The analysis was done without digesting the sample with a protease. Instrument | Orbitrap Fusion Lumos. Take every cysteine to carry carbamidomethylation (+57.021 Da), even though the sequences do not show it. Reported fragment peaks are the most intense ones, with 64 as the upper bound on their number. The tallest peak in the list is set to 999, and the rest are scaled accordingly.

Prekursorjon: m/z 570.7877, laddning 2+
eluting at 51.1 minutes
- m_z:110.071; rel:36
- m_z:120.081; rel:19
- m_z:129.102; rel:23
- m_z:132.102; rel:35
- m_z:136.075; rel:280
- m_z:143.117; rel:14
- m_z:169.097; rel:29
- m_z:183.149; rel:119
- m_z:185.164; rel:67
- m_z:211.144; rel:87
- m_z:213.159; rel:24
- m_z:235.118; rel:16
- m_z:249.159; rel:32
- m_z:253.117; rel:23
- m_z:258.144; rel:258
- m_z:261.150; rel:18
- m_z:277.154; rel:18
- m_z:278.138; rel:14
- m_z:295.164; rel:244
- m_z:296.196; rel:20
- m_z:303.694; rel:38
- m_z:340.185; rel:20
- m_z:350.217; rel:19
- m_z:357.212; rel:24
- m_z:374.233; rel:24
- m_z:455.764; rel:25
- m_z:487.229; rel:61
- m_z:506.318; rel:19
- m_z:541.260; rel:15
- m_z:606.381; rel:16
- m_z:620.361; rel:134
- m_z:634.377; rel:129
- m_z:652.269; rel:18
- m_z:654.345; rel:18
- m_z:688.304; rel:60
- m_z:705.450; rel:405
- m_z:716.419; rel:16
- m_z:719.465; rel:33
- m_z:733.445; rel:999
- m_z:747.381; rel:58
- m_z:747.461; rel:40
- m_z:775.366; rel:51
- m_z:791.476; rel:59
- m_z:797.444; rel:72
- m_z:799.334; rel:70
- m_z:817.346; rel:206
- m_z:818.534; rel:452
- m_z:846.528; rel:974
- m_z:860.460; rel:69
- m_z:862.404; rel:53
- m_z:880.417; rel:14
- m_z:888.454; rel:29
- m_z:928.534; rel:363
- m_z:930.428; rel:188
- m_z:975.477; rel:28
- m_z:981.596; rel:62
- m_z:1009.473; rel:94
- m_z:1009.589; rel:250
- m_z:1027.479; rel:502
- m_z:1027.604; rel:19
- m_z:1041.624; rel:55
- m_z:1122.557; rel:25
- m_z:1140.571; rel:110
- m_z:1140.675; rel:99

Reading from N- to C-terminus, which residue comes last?
Phenylalanine, F.

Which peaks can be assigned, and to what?
253.117 = y2, 487.229 = y4, 688.304 = y6, 817.346 = y7, 930.428 = y8, 1027.479 = y9, 211.144 = b2, 654.345 = b6, 888.454 = b8, 799.334 = y7-18, 1009.473 = y9-18, 183.149 = a2, 860.460 = a8, 1140.571 = p, 340.185 = int(PIE), 541.260 = int(PIESN), 110.071 = imm. H, 120.081 = imm. F

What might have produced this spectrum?
LPIESNPHSF [confident]
Probable co-eluting peptide: VLHRNLIYL [z=2] - 132.102 = y1, 213.159 = b2, 295.164 = y2, 350.217 = b3, 506.318 = b4, 620.361 = b5, 733.445 = b6, 791.476 = y6, 846.528 = b7, 928.534 = y7, 1009.589 = b8, 1041.624 = y8